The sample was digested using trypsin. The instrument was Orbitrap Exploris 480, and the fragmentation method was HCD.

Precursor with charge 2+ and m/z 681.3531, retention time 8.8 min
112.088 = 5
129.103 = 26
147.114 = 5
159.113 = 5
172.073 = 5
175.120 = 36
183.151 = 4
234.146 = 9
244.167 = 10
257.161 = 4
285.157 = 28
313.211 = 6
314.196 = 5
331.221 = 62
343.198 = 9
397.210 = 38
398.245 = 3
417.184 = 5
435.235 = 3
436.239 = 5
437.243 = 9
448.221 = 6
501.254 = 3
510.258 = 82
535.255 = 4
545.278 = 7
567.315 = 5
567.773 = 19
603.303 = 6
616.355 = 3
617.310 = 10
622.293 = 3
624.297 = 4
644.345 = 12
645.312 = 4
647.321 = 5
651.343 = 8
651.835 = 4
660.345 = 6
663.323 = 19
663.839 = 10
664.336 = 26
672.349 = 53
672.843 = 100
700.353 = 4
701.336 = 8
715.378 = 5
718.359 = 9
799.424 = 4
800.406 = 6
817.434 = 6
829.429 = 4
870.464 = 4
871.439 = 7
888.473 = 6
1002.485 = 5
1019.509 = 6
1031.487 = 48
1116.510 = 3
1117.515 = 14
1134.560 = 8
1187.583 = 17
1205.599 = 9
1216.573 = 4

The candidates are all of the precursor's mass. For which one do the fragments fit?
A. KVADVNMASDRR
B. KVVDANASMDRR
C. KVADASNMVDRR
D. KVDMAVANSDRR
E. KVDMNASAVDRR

Answer: D

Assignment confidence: 99%
Fragment assignments: 175.120 = y1, 331.221 = y2, 647.321 = y5, 718.359 = y6, 817.434 = y7, 888.473 = y8, 1019.509 = y9, 510.258 = y9 2+, 567.773 = y10 2+, 617.310 = y11 2+, 343.198 = b3, 545.278 = b5, 644.345 = b6, 715.378 = b7, 829.429 = b8, 1031.487 = b10, 1187.583 = b11, 313.211 = y2-H2O, 314.196 = y2-NH3, 700.353 = y6-H2O, 701.336 = y6-NH3, 799.424 = y7-H2O, 800.406 = y7-NH3, 870.464 = y8-H2O, 871.439 = y8-NH3, 1002.485 = y9-NH3, 501.254 = y9-H2O 2+, 1116.510 = y10-H2O, 1117.515 = y10-NH3, 1216.573 = y11-NH3, 616.355 = a6, 672.349 = parent-H2O 2+, 672.843 = parent-NH3 2+, 285.157 = VAN internal, 417.184 = VDMA internal, 112.088 = Imm-R-NH3